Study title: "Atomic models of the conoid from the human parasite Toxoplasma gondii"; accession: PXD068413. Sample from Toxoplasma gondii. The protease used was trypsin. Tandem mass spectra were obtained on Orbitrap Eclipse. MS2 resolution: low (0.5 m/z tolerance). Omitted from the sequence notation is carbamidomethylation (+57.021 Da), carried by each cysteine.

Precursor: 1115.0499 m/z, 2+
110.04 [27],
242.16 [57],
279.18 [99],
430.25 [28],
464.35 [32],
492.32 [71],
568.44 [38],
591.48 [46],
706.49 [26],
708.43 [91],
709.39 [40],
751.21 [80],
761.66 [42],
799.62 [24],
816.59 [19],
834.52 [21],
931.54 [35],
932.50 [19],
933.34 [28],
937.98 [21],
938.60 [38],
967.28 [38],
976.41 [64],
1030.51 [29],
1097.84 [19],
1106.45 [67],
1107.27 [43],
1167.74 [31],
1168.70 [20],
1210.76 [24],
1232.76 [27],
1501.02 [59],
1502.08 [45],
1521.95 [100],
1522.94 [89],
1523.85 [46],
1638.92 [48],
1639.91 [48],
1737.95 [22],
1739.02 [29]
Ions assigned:
279.18,y2 +PY
708.43,y7
1232.76,y12
1523.85,y14 +QY
1638.92,y15 +D
1737.95,y16 +V
937.98,y17^2+ +H
242.16,b3 +VAA
492.32,b5 +IH
591.48,b6 +V
706.49,b7 +D
834.52,b8 +Q
1210.76,b11 +YGR
1521.95,b14 +PVD
761.66,b14^2+
976.41,b19^2+
816.59,b8-18
464.35,a5
1106.45,prec-18^2+
110.04,imm(H)
709.39,y7 M+1
1522.94,b14 M+1
1639.91,y15 M+1
1739.02,y16 M+1
Possible peptides:
* VAAIHVDQYGRPVDPSTGSPY | 0.99
Modifications: none; Precursor error: -0.4 ppm; Backbone bonds with an ion: 10 of 20; Observed mass: 2228.085 Da